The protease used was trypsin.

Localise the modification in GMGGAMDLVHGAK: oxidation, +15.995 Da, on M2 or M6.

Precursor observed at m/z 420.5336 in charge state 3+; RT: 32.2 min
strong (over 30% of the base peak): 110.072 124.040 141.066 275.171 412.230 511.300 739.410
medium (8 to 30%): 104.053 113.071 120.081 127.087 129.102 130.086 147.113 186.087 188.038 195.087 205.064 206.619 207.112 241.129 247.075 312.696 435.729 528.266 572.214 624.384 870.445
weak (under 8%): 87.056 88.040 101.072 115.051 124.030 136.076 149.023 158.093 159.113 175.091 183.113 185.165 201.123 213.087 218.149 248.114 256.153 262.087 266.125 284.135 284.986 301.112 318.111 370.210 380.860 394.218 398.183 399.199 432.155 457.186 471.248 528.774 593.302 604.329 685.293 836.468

Assigned site M2: GM[Oxidation]GGAMDLVHGAK. Evidence: b2 at 205.064, y8++ at 435.729 and y8 at 870.445. Fits M2. Does not fit M6.

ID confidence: confident
Peaks accounted for:
* 412.230 = y4
* 110.072 = imm(H)
* 739.410 = y7
* 141.066 = b2-CH4SO
* 511.300 = y5
* 275.171 = y3
* 129.102 = y1-H2O
* 147.113 = y1
* 130.086 = y1-NH3
* 624.384 = y6
* 435.729 = y8++
* 186.087 = internal-GGA
* 870.445 = y8
* 104.053 = imm(M)
* 195.087 = internal-HG
* 206.619 = y4++
* 247.075 = internal-MD
* 572.214 = b7-CH4SO
* 205.064 = b2
* 312.696 = y6++
* 528.266 = y11++
* 394.218 = y4-H2O
* 266.125 = internal-HGA
* 457.186 = b6-CH4SO
* 201.123 = y2-NH3
* 370.210 = y7++
* 685.293 = b8-CH4SO
* 318.111 = internal-AMD
* 218.149 = y2
* 399.199 = precursor-CH4SO+++
* 87.056 = internal-GG-CO
* 471.248 = y9++
* 115.051 = internal-GG
* 262.087 = b3
* 256.153 = y5++
* 88.040 = imm(D)